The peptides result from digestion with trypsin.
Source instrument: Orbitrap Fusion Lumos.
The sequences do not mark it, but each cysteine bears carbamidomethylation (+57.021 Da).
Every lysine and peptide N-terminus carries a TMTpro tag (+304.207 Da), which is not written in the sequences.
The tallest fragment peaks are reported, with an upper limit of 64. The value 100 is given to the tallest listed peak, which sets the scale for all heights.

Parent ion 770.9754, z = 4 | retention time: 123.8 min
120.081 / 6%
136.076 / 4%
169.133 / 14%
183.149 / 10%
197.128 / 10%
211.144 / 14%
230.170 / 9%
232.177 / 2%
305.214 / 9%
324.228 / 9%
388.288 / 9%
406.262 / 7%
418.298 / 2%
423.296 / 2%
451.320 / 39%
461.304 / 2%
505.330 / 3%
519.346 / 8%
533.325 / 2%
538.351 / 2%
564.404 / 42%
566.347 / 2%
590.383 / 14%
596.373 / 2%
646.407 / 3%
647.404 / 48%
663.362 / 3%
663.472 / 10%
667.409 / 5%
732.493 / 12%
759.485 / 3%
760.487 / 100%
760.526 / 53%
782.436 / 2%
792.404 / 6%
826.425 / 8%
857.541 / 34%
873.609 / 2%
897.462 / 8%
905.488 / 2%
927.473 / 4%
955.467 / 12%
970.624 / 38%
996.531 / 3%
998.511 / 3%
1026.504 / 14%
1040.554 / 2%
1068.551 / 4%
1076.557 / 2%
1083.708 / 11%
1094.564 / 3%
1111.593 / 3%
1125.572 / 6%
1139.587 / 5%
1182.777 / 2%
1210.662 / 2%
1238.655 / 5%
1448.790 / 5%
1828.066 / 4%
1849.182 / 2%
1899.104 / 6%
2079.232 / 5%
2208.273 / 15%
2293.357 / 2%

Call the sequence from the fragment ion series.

From precursor m/z 770.9754 and charge 4+, the neutral mass comes to 3079.872 Da.

y ions, from the C-terminus, starting at water plus a proton (19.018):
y1 451.320: +432.302 = K(+304.21)
y2 564.404: +113.084 = L/I
y3 663.472: +99.068 = V
y4 760.526: +97.054 = P
y5 873.609: +113.083 = L/I
y? 1828.066: +954.457 = an open gap
y? 1899.104: +71.038 = A
From the final y ion to the whole peptide (MH+): 1181.78 = an open gap

b series, N-terminal end first, starting from the mass of a proton (1.007):
b1 406.262: +405.255 = T with the terminal +304.21
b2 519.346: +113.084 = L/I
b3 590.383: +71.037 = A
b4 647.404: +57.021 = G
b5 760.487: +113.083 = L/I
b6 857.541: +97.054 = P
b7 970.624: +113.083 = L/I
b8 1083.708: +113.084 = L/I
b9 1182.777: +99.069 = V
b? 1849.182: +666.405 = an open gap
b? 2079.232: +230.050 = a gap consistent with D + D
b? 2208.273: +129.041 = E

Given the precursor mass, the b ion at 1849.182 and the y ion at 1828.066 break bonds that are 595.36 apart: a gap that may be K(+304.21) + Y (this step gives no order)

These singly charged ions give only part of the sequence: TLAGLPLLVA<595.36><230.050>ELPVLK. Any L could be I.

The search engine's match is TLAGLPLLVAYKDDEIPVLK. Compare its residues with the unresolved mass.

YK(tmtpro) accounts for the 595.36 gap (calc. 595.365).
DD accounts for the 230.050 gap (calc. 230.054).
The whole peptide comes to 3079.872 Da, against 3079.872 measured.

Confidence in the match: 0.99
Fragment annotation:
y1 +K: 451.320
y2 +L: 564.404
y3 +V: 663.472
y4 +P: 760.526
y5 +I: 873.609
y10: 1828.066
y11 +A: 1899.104
b1 +T: 406.262
b2 +L: 519.346
b3 +A: 590.383
b4 +G: 647.404
b5 +L: 760.487
b6 +P: 857.541
b7 +L: 970.624
b8 +L: 1083.708
b9 +V: 1182.777
b12 +AYK: 1849.182
b14 +DD: 2079.232
b15 +E: 2208.273
a5: 732.493
int(PV-CO): 169.133
int(LP-CO): 183.149
int(PV): 197.128
int(LP): 211.144
int(LPL): 324.228
int(PLLV): 423.296
int(YK): 596.373
int(KDD): 663.362
int(AYK): 667.409
int(AYKD): 782.436
int(KDDE): 792.404
int(YKDD): 826.425
Y immonium: 136.076
whole tag: 305.214